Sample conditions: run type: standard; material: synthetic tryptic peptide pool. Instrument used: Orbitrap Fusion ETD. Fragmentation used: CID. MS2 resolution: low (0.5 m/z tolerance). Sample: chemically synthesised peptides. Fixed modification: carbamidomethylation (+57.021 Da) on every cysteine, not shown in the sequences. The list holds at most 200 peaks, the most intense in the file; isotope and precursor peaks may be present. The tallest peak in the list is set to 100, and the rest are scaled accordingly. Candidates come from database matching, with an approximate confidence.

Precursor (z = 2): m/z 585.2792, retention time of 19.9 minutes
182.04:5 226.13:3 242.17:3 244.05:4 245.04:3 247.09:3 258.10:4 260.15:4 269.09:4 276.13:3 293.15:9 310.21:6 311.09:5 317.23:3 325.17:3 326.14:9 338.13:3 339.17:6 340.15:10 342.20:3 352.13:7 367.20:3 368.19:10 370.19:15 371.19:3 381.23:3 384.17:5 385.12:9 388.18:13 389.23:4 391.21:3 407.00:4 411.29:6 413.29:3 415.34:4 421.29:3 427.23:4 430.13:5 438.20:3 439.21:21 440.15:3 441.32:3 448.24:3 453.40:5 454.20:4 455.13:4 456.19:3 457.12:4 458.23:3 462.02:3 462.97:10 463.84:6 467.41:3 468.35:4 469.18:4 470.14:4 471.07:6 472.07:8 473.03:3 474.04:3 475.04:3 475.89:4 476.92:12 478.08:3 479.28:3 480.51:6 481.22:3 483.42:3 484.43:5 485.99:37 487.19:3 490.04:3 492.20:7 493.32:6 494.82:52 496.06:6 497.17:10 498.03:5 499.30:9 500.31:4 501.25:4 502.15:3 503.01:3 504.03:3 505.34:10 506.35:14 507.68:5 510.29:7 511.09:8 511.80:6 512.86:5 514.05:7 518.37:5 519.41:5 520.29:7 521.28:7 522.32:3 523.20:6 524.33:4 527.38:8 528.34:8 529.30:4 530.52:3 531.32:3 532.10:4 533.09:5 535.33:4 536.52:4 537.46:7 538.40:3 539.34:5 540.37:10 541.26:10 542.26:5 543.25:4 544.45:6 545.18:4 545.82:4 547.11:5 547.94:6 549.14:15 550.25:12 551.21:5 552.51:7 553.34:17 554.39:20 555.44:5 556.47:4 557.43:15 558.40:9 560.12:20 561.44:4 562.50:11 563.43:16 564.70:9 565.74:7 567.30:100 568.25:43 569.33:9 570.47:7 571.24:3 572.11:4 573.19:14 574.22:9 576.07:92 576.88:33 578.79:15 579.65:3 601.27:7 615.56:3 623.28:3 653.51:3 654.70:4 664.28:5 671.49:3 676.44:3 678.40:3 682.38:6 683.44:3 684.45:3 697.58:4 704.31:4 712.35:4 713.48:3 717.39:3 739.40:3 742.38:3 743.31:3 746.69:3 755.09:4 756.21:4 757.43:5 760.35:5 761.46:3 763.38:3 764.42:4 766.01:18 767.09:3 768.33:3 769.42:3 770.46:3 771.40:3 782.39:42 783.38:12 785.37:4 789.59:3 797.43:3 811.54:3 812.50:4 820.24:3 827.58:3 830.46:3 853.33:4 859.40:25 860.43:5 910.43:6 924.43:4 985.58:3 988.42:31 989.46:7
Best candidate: GTTGAPKM[+15.9949]VEY (confident)
Modifications: oxidation on M8
Calculated monoisotopic mass: 1168.5434 Da
Precursor mass error: +0.4 ppm
Residues the ladder does not order: G1-T2, P6-M8
Fragment ions:
182.04  y1
260.15  b3
293.15  y2-H2O
317.23  b4
370.19  b5-H2O
371.19  b5-H2O isotope
388.18  b5
389.23  b5 isotope
494.82  b10^2+
506.35  y9^2+
576.07  precursor-H2O^2+
742.38  b8-H2O
760.35  b8
761.46  b8 isotope
782.39  y6
783.38  y6 isotope
859.40  b9
860.43  b9 isotope
910.43  y8
988.42  b10
989.46  b10 isotope